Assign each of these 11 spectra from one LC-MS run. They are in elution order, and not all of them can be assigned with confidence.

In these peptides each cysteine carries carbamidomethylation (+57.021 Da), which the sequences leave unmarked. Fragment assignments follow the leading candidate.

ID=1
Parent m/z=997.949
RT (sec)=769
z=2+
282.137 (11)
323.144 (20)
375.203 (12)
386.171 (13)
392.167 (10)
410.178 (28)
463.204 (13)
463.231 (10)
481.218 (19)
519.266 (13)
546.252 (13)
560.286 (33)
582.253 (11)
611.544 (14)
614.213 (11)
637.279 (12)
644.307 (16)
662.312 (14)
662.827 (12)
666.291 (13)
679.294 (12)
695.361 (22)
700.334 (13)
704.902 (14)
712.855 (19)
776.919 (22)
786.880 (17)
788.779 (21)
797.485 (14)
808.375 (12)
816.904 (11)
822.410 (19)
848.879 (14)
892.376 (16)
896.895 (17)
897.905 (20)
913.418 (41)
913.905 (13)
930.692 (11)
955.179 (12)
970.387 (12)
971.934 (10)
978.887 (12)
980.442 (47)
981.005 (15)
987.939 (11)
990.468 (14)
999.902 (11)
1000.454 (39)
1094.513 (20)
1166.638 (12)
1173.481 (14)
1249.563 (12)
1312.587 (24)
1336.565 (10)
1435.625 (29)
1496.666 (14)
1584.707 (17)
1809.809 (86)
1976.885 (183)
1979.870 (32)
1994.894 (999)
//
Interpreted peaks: no ion series assigned
Suggested sequence: not identified

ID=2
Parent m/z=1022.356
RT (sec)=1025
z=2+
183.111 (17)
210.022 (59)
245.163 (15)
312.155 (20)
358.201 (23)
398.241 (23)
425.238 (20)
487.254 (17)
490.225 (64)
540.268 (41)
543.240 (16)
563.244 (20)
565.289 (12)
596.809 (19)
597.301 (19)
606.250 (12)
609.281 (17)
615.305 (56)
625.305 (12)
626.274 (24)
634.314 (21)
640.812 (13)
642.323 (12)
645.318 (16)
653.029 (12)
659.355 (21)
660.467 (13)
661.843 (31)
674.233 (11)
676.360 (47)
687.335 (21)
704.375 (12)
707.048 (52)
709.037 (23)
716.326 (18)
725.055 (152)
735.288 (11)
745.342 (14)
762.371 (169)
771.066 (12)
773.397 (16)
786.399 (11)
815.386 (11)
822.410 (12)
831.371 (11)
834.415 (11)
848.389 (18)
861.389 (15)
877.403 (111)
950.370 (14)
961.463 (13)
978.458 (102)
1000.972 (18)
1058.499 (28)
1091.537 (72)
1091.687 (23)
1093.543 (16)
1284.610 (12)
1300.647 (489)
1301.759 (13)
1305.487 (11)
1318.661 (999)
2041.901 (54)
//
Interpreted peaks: no ion series assigned
Suggested sequence: no confident match

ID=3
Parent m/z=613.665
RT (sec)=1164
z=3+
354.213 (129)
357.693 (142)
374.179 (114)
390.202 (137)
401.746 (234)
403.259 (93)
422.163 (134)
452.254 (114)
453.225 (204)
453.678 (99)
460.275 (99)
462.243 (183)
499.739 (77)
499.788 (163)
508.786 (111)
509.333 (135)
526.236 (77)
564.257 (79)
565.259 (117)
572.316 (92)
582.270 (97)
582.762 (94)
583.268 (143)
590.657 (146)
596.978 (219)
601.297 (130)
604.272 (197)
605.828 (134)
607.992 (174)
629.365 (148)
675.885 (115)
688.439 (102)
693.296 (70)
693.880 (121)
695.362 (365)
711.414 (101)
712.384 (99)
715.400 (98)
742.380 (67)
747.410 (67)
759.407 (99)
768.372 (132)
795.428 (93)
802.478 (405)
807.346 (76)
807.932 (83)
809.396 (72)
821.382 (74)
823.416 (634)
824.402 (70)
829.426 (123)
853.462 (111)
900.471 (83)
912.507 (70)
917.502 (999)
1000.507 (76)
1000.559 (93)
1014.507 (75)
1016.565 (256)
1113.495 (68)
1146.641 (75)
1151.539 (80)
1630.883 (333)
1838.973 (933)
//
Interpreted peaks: no ion series assigned
Suggested sequence: unidentified

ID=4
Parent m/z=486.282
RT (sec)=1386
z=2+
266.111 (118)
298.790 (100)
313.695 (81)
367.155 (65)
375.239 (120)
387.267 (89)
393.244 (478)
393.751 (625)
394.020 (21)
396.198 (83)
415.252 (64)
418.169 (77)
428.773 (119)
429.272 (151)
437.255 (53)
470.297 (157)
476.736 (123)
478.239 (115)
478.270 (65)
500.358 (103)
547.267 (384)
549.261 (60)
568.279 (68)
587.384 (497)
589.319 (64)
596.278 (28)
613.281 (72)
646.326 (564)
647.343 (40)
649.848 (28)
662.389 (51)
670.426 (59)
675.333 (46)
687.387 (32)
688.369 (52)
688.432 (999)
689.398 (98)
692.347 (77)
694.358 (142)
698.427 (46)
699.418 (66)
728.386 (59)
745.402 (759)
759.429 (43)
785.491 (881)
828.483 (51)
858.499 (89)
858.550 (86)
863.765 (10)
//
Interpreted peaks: 387.267 y3 +LVR, 500.358 y4 +L, 587.384 y5 +S, 688.432 y6 +T, 785.491 y7 +P, 393.244 y7^2, 428.773 y8^2 +A, 670.426 y6-H2O, 266.111 b3-H2O, 367.155 b4-H2O, 415.252 internal TSLL
Suggested sequence: DAPTSLLVR 90%
Formula: C42H74N12O14; Matched intensity: 42%; Backbone bonds with an ion: 6 of 8

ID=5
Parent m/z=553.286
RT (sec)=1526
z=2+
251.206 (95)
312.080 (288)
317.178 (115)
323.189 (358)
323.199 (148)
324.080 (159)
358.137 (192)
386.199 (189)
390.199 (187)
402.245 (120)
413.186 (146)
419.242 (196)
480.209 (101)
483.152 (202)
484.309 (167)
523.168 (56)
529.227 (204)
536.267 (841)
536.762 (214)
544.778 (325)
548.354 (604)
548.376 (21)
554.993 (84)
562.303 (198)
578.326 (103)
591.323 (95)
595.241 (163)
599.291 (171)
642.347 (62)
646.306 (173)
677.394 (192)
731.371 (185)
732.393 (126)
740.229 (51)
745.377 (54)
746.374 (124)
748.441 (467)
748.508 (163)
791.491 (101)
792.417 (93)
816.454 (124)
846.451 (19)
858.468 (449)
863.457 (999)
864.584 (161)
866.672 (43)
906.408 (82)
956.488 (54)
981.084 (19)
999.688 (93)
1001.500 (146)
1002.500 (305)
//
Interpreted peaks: 548.354 y4, 677.394 y5 +E, 748.441 y6 +A, 863.457 y7 +D, 358.137 b3 +NQD, 846.451 y7-NH3, 544.778 precursor-NH3^2
Suggested sequence: NQDAELLFR 75%

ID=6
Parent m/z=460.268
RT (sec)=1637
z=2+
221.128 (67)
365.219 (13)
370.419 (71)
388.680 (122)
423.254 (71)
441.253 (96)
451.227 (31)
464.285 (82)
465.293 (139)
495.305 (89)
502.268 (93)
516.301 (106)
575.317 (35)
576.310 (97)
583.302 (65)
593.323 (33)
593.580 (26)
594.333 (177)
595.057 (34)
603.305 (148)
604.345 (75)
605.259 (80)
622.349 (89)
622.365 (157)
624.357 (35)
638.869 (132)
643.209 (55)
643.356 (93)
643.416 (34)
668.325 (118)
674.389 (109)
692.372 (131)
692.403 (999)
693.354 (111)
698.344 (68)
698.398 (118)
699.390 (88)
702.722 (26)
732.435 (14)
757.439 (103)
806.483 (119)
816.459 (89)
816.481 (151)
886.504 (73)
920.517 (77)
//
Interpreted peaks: no ion series assigned
Suggested sequence: not identified

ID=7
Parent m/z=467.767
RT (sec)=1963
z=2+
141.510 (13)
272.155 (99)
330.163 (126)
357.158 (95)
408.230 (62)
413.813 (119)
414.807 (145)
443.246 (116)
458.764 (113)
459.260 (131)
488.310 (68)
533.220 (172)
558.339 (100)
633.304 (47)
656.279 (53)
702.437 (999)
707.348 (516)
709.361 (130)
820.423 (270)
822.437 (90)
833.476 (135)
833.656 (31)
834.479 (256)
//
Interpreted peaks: 488.310 y4, 702.437 y6 +TL, 833.476 y7 +M, 458.764 precursor-H2O^2, 459.260 precursor-NH3^2, 330.163 internal TLD
Suggested sequence: TMTLDLLK 80%

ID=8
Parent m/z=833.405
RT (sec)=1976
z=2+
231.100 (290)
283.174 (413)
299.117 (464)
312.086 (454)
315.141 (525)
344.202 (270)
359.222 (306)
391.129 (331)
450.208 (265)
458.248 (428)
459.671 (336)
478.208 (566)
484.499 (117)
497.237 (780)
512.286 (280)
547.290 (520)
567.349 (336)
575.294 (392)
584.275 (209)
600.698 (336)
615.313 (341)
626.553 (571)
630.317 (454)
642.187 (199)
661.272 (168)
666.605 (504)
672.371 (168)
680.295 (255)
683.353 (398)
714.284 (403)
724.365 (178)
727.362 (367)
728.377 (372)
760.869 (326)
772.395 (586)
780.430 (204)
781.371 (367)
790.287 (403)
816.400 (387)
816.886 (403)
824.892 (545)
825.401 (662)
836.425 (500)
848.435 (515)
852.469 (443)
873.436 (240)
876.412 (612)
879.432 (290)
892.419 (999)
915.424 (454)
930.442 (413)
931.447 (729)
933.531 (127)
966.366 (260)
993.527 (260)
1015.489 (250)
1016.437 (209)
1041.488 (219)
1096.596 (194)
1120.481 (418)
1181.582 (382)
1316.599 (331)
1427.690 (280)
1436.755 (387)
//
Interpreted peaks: no ion series assigned
Suggested sequence: unassigned

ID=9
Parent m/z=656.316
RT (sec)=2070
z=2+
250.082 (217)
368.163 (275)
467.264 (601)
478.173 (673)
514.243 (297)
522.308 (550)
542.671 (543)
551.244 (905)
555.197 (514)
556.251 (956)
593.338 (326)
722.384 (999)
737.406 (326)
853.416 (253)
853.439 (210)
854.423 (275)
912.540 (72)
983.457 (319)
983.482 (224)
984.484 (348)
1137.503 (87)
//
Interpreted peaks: 522.308 y4, 593.338 y5 +A, 722.384 y6 +E, 853.416 y7 +M, 556.251 y9^2 +EE, 1137.503 b10, 854.423 y7 iso1
Suggested sequence: SLEEMEAVFTR 95%
Formula: C56H90N14O20S; Matched intensity: 38%; Backbone bonds with an ion: 6 of 10

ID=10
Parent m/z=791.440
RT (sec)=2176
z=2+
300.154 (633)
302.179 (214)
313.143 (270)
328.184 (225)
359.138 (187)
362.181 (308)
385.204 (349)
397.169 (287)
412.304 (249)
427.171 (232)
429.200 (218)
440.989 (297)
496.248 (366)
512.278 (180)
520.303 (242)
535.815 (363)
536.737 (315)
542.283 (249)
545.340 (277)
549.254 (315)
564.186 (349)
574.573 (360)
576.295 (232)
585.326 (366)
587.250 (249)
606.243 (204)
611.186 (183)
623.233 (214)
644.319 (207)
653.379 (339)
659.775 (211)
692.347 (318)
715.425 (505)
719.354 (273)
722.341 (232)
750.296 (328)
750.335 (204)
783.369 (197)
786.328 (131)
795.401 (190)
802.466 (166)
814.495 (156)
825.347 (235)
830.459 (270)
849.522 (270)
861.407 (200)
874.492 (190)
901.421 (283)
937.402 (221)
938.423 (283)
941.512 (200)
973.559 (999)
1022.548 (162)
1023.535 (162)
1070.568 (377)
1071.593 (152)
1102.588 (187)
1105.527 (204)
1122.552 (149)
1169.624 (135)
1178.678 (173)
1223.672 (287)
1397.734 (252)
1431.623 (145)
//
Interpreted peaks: no ion series assigned
Suggested sequence: no reliable match

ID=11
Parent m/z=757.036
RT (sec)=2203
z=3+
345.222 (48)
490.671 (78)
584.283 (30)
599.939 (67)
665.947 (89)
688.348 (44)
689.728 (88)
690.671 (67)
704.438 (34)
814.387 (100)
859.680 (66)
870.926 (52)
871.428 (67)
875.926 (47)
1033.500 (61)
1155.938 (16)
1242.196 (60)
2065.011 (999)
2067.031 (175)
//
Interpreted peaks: no ion series assigned
Suggested sequence: unassigned

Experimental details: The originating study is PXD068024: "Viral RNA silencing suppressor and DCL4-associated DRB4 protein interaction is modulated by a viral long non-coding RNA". The sample derives from Nicotiana benthamiana. The study searches for host protein partners of the beet necrotic yellow vein virus silencing suppressor p14 in Nicotiana benthamiana leaves. Partners were captured by anti-Flag immunoprecipitation of transiently expressed Flag-p14 (against untagged p14) and by TurboID proximity labelling of TurboID-EYFP-p14 (against TurboID-EYFP), three biological replicates per construct, followed by LC-MS/MS. Experimental condition: material: leaf; treatment: TurboID-EYFP-p14 (bait); extract: streptavidin enrichment of biotinylated proteins; dose: 200 µM biotin; time: 40 h post-infiltration plus 6 h biotin; method: timsTOF Pro 2, DDA. Digested with trypsin.